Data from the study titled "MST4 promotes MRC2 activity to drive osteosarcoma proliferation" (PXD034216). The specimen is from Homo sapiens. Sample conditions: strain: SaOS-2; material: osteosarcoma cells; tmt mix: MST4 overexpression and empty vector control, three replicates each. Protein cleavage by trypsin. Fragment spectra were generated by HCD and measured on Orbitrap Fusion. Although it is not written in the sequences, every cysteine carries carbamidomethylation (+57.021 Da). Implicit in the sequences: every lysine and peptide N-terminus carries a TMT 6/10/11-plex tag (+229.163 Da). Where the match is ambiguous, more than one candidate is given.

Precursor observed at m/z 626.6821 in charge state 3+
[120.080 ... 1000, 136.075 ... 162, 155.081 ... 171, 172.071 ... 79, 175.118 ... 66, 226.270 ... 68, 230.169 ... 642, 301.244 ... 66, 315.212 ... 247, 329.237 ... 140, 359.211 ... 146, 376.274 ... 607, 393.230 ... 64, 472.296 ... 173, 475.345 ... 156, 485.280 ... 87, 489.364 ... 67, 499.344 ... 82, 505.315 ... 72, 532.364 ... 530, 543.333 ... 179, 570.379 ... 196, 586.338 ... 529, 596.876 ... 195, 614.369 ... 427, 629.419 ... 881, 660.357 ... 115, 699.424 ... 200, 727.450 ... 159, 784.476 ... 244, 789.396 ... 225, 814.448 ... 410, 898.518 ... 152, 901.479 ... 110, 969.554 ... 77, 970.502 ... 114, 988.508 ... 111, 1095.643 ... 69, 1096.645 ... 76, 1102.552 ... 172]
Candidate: ELNLDSSNFPGVK
Confidence in the match: 99%
Mods: only the fixed ones | Explained intensity: 67% | Bonds covered: 12 of 12 | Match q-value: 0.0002 | Precursor neutral mass: 1877.024 Da | Residues the ladder does not order: none
Annotation:
* 376.274 = y1
* 475.345 = y2
* 532.364 = y3
* 629.419 = y4
* 315.212 = y4^2+
* 359.211 = b1
* 472.296 = b2
* 586.338 = b3
* 699.424 = b4
* 814.448 = b5
* 901.479 = b6
* 988.508 = b7
* 1102.552 = b8
* 970.502 = b7-H2O
* 155.081 = int(PG)
* 120.080 = Imm-F
* 230.169 = whole tag